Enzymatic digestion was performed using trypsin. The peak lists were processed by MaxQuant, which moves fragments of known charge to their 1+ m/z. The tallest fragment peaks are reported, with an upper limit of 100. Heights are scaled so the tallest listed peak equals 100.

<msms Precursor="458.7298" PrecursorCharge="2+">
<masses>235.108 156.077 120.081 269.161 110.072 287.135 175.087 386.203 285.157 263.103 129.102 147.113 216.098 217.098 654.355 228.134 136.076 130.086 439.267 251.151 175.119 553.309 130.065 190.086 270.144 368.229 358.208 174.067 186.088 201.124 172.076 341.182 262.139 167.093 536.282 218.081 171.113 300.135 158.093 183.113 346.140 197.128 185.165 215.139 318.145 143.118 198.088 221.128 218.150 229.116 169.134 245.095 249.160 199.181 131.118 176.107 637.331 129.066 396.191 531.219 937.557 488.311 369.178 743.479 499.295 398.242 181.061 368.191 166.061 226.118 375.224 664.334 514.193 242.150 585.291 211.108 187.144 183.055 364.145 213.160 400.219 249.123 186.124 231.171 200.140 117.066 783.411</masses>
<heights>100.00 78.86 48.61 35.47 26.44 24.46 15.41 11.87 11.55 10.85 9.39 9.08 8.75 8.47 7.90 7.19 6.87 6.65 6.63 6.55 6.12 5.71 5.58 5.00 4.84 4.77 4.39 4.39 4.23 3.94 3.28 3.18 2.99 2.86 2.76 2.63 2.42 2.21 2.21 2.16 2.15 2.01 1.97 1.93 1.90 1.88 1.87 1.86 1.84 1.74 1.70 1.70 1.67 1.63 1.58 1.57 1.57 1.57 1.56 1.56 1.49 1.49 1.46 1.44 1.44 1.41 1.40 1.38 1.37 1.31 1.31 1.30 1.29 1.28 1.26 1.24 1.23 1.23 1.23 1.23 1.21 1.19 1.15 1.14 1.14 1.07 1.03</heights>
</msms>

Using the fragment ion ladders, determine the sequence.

Precursor: m/z 458.7298; charge: 2+; neutral mass: 915.445 Da.

The y ladder begins at 19.018 (water plus a proton) and is read from the C-terminus:
y1 156.077: +137.059 = H
y2 269.161: +113.084 = L/I
y3 368.229: +99.068 = V
y4 439.267: +71.038 = A
y5 553.309: +114.042 = N
y6 654.355: +101.046 = T
What is left from the last y ion to MH+: 262.10 = maybe D + F, or M + M; order not shown

Sequence with mass gaps: <262.10>TNAVLH. L = Leu or Ile.

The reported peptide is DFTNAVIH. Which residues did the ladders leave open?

DF weighs 262.095, for the gap of 262.10.
Whole peptide: calculated 915.445 Da, measured 915.445.

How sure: confident, 99%
Fragment matches:
- 156.077: y1
- 269.161: y2
- 368.229: y3
- 439.267: y4
- 553.309: y5
- 654.355: y6
- 263.103: b2
- 251.151: y2-H2O
- 536.282: y5-NH3
- 637.331: y6-NH3
- 783.411: y7-H2O
- 245.095: b2-H2O
- 346.140: b3-H2O
- 531.219: b5-H2O
- 235.108: a2
- 143.118: int AV-CO
- 158.093: int NA-CO
- 171.113: int AV
- 185.165: int VI-CO
- 186.088: int NA
- 198.088: int TN-H2O
- 213.160: int VI
- 216.098: int TN
- 221.128: int FT-CO
- 249.123: int FT
- 285.157: int NAV
- 287.135: int TNA
- 386.203: int TNAV
- 398.242: int NAVI
- 110.072: imm(H)
- 120.081: imm(F)